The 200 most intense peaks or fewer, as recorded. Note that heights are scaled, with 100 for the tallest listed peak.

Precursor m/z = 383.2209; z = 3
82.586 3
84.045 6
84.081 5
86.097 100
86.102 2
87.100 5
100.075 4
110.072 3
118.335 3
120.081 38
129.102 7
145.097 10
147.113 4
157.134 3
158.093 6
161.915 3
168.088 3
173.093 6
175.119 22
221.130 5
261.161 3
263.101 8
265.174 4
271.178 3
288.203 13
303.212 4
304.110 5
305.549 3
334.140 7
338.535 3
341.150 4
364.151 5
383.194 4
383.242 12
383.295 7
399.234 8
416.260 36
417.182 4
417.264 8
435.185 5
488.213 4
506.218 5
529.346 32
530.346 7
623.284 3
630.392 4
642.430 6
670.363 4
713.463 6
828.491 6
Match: ATFDALLQLR
Match confidence: confident
Modified residues: none
Elemental formula: C52H86N14O15
Theoretical neutral mass: 1146.6397 Da
Precursor error: +1.0 ppm
Explained intensity: 78%
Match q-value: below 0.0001
Neutral mass: 1146.641 Da
Order not shown by the fragments: A1-T2
Peak annotations: immonium L/I 86.097, immonium F 120.081, y3 416.260, y4 529.346, y1 175.119, y2 288.203, a2 145.097, internal-FD 263.101, y3+i 417.264, y3-NH3 399.234, internal-FDA 334.140, y4+i 530.346, y6 713.463, y1-NH3 158.093, b2 173.093, y5 642.430, y7 828.491, immonium Q-NH3 84.045, immonium L/I+i 87.100, b4 435.185, b5 506.218, internal-TFD 364.151, b5-H2O 488.213, y4^2 265.174, b4-H2O 417.182, y2-NH3 271.178

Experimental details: Taxonomy: Maribacter sp. MAR_2009_72. The sample: strain: MAR_2009_72 (DSM 29384); material: cells; medium: HaHa_100V with 0.3 g/L casamino acids; treatment: galactose; dose: 2 g/L; time: harvest at OD600 0.25. Protease for the digest: trypsin. Which instrument and fragmentation? Q Exactive HF and HCD.